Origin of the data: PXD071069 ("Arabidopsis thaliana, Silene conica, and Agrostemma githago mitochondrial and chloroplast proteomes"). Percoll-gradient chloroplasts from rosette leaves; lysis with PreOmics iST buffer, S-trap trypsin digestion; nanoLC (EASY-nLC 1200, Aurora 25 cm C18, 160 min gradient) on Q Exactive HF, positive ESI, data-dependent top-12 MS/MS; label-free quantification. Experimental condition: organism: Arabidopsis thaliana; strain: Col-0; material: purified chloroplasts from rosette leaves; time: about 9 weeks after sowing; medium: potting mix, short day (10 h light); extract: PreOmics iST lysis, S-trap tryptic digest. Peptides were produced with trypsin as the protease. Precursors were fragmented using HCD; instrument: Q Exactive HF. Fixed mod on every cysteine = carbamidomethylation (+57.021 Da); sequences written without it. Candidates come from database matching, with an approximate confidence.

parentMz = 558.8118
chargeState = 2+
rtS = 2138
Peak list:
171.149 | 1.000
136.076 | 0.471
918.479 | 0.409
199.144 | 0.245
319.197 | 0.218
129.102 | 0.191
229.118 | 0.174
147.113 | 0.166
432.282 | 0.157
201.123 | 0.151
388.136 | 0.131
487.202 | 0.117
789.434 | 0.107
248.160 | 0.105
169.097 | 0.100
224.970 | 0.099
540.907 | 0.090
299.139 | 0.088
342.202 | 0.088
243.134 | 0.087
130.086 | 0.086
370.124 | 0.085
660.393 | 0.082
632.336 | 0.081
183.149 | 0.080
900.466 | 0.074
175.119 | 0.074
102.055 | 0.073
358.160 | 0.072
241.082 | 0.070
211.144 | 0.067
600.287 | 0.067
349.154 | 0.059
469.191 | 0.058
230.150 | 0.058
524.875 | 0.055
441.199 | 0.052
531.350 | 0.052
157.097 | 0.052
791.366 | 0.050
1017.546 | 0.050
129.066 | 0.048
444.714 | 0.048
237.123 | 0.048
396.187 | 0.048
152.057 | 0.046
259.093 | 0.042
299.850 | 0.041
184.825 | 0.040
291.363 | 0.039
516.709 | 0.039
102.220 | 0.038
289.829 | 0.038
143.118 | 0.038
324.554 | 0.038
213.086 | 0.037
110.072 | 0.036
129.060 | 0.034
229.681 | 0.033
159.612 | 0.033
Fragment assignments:
- 147.11: y1 +K
- 248.16: y2 +T
- 319.20: y3 +A
- 432.28: y4 +I
- 531.35: y5 +V
- 660.39: y6 +E
- 789.43: y7 +E
- 918.48: y8 +E
- 1017.55: y9 +V
- 199.14: b2 +VV
- 129.10: y1-H2O
- 130.09: y1-NH3
- 230.15: y2-H2O
- 900.47: y8-H2O
- 171.15: a2
- 201.12: int. VE-CO
- 229.12: int. VE
- 241.08: int. EE-H2O
- 259.09: int. EE
- 342.20: int. EVI
- 358.16: int. VEE
- 370.12: int. EEE-H2O
- 388.14: int. EEE
- 487.20: int. VEEE
- 102.06: E immonium
ID: VVEEEVIATK - almost certain, 99%
Mods: none; Elemental formula: C49H85N11O18; Calculated monoisotopic mass: 1115.6074 Da; Error: +1.5 ppm; Observed mass: 1115.609 Da; Order not shown by the fragments: none